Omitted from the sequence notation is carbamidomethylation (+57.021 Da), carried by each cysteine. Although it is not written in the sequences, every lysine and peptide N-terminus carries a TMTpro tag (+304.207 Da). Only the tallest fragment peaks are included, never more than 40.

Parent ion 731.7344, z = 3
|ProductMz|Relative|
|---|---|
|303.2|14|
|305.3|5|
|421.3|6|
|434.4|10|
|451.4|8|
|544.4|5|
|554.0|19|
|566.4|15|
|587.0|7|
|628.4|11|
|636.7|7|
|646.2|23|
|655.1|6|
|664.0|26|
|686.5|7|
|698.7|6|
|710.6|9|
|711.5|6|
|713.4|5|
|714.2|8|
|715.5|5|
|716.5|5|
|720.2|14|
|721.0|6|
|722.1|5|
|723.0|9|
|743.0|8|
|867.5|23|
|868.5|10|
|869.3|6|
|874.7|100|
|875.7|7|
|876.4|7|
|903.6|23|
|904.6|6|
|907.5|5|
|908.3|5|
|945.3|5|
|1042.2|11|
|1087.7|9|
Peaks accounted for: 867.5 [y9] | 434.4 [y9^2] | 554.0 [y12^2 +PAA] | 646.2 [y14^2 +PS] | 903.6 [b6] | 1087.7 [b8 +PS] | 628.4 [b10^2 +PA] | 664.0 [b11^2 +A] | 655.1 [b11-H2O^2] | 868.5 [y9 13C]
Top candidate: LVAEDAPSPAAPPLSSGGPR
Assignment confidence: low
Measured neutral mass: 2192.181 Da

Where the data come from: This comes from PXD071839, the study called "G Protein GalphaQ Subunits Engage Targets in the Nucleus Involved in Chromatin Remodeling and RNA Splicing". The material is from Homo sapiens. Sample details: strain: HEK293A; material: cells; extract: streptavidin pulldown of biotinylated proteins; multiplexed conditions: Galphaq(Q209L)-TurboID, Galphaq(wild type)-TurboID, TurboID-CaaX control. The proteins underwent trypsin digestion. Run on Orbitrap Fusion, fragmented with CID. Fragment tolerance: 0.5 m/z.